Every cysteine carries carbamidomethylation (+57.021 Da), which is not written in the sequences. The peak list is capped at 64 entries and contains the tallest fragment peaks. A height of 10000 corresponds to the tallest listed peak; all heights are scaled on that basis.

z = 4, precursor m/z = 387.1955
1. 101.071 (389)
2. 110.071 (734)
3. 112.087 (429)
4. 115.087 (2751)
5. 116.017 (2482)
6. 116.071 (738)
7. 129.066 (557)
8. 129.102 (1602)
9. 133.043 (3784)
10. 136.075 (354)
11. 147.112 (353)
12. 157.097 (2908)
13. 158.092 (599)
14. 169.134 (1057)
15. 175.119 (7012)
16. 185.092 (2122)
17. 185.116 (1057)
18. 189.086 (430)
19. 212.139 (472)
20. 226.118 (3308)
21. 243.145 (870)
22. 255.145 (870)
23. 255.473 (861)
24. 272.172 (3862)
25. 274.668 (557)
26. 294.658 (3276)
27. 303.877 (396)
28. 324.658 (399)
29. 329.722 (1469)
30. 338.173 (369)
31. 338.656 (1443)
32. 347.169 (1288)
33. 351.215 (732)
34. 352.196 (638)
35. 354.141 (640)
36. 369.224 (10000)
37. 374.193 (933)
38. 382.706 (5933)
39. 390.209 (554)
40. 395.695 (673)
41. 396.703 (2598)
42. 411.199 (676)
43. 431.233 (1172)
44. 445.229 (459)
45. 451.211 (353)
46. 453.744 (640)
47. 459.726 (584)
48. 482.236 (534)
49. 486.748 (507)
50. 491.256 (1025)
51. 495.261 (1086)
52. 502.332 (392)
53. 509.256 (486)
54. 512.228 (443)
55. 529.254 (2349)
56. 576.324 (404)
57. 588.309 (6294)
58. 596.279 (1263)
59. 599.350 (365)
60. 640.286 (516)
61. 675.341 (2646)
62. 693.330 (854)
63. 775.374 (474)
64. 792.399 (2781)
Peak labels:
369.224  y3
175.119  y1
272.172  y2
133.043  immonium C(cam)
226.118  int. PQ
792.399  b7
396.703  b7++
529.254  y4
338.656  b6-NH3++
347.169  b6++
596.279  b5
185.116  y3++
243.145  int. KN
255.145  y2-NH3
693.330  b6
110.071  immonium H
351.215  y3-H2O
354.141  b3
352.196  y3-NH3
158.092  y1-NH3
482.236  b4
640.286  y5-NH3
509.256  b9++
775.374  b7-NH3
445.229  b8++
512.228  y4-NH3
189.086  a2
112.087  immonium R-NH3
101.071  immonium Q
Likeliest peptide: SEHKNPVPQCPPR
ID confidence: 99%
Other contenders: n/a
Modifications: only the fixed ones | Formula: C65H104N22O20S | Monoisotopic mass: 1544.7518 Da | Mass error: +0.7 ppm | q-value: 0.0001 | Protein: Ryanodine receptor 2 (RYR2, Q92736) | Location: 1573-1585 | Measured neutral mass: 1544.753 Da

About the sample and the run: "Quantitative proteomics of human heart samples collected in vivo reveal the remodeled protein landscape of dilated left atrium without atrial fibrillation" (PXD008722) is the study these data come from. Origin (species): Homo sapiens. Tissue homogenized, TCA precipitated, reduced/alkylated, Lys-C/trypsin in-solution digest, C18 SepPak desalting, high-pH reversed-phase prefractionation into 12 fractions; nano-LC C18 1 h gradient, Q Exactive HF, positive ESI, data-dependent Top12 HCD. Sample conditions: material: right atrium biopsy; clinical group: mitral valve regurgitation; fraction: 7. enzyme=trypsin. MS2 fragmentation method: HCD.